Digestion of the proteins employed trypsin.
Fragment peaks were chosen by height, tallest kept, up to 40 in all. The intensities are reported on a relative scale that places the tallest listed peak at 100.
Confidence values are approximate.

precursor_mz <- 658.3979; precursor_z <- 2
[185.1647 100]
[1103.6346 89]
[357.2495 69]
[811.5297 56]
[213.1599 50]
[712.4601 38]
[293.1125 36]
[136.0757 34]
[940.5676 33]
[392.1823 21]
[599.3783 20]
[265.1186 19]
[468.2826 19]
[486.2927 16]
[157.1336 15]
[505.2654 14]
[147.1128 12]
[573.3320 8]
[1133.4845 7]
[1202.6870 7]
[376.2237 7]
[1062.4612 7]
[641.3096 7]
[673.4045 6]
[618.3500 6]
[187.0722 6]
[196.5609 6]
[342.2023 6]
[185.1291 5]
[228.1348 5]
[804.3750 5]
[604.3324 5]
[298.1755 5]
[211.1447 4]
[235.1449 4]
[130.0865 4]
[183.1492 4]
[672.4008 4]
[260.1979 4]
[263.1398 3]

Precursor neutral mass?
A neutral mass of 1314.781 Da follows from (m/z − 1.00728) × 2.

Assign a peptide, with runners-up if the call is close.
1. IVYEVLLEPLK, secure, 99%

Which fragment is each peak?
185.1647 [a2], 1103.6346 [y9], 357.2495 [y3], 811.5297 [y7], 213.1599 [b2], 712.4601 [y6], 293.1125 [YE internal], 136.0757 [immonium Y], 940.5676 [y8], 392.1823 [VYE internal], 599.3783 [y5], 265.1186 [YE-CO internal], 468.2826 [y4-H2O], 486.2927 [y4], 505.2654 [b4], 147.1128 [y1], 376.2237 [b3], 342.2023 [EVL internal], 604.3324 [b5], 211.1447 [PL internal], 235.1449 [VY-CO internal], 130.0865 [y1-NH3], 183.1492 [PL-CO internal], 260.1979 [y2], 263.1398 [VY internal]